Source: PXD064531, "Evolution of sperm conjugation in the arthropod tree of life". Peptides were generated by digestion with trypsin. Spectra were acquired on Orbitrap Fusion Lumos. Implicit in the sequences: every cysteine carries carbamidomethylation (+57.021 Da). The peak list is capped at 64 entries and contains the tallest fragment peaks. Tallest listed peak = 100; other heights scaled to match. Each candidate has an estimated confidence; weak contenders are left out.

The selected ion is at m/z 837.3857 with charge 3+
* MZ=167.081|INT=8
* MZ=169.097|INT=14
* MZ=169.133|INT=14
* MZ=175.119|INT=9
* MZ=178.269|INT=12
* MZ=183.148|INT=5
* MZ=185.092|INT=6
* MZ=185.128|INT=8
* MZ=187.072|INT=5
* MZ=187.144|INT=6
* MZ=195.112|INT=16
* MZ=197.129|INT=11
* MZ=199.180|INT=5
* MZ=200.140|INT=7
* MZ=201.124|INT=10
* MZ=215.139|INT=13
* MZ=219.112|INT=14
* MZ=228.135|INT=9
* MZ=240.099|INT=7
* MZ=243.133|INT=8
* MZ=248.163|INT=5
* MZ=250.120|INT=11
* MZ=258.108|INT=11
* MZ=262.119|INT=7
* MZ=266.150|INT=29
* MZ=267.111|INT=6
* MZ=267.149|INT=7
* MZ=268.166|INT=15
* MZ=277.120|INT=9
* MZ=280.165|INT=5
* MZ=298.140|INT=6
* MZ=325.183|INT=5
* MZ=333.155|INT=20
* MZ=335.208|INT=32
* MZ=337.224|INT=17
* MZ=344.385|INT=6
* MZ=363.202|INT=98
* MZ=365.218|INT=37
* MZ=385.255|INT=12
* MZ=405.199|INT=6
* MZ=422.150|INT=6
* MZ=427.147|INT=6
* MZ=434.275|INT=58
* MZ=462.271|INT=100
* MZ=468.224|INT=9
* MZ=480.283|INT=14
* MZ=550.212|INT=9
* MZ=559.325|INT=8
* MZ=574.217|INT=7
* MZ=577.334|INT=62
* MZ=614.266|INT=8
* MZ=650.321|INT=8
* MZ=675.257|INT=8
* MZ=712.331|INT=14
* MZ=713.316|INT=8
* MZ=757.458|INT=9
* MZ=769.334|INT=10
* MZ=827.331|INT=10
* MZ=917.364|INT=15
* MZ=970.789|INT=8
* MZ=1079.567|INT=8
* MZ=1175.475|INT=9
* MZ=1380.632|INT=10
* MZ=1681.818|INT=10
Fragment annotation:
197.129 → y2-H2O
215.139 → y2
219.112 → b2
268.166 → y3-H2O
333.155 → b3
365.218 → y4-H2O
480.283 → y5
577.334 → y6
917.364 → b7
Ranking: {"AFNYYEEQEGEFETPVPPPAVP": "very likely, 90%"}
Modifications: none
Molecular formula: C117H160N24O38
Monoisotopic mass: 2509.1325 Da
Share of listed intensity explained: 21%
Cleavages seen: 6 of 21
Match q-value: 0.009